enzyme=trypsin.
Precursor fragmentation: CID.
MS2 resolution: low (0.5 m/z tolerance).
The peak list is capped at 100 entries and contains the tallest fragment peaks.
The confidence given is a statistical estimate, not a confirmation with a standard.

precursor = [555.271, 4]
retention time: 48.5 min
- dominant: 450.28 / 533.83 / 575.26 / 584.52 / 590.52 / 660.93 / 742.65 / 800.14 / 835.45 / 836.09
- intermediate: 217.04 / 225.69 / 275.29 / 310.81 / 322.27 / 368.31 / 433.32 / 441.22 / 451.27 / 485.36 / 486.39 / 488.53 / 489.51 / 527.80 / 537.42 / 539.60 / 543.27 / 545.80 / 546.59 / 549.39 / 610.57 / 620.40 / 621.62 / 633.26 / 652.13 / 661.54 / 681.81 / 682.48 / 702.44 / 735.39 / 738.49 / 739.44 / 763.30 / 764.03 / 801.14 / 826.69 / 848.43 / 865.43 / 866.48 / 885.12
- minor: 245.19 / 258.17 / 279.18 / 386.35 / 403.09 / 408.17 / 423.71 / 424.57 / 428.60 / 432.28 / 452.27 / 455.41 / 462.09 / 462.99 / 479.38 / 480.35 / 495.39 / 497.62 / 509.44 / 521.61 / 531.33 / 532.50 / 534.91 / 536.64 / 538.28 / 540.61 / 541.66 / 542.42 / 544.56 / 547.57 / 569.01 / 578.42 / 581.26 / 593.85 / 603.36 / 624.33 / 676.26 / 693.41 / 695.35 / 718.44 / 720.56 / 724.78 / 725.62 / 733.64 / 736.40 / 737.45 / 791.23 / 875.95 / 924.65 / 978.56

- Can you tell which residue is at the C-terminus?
  R (arginine).

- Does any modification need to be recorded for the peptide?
  Yes, modified as follows: oxidation on M17.

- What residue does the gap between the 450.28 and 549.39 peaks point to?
  The separation is 99.11, consistent with valine (V) at residue mass 99.07.

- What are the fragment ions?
  322.27  y2
368.31  y6 2+
450.28  y3
451.27  y3 M+1
488.53  b8 2+
527.80  b9-H2O 2+ or b13-H2O 3+
533.83  b13 3+
539.60  y13 3+
549.39  y4
590.52  b15 3+
610.57  b10 2+
620.40  y5
633.26  b16 3+ or y16-H2O 3+
652.13  b11-H2O 2+
660.93  b11 2+
735.39  y6
736.40  y6 M+1
742.65  b12 2+
800.14  b13 2+
835.45  b14 2+
885.12  b15 2+

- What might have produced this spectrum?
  {"FRGIEDKEPFTYDAVQM(+15.99)R": "very high, 99%"}

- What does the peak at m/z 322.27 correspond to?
  Ion y2 is the peak at m/z 322.27: the last 2 residues (MR), charge 1+.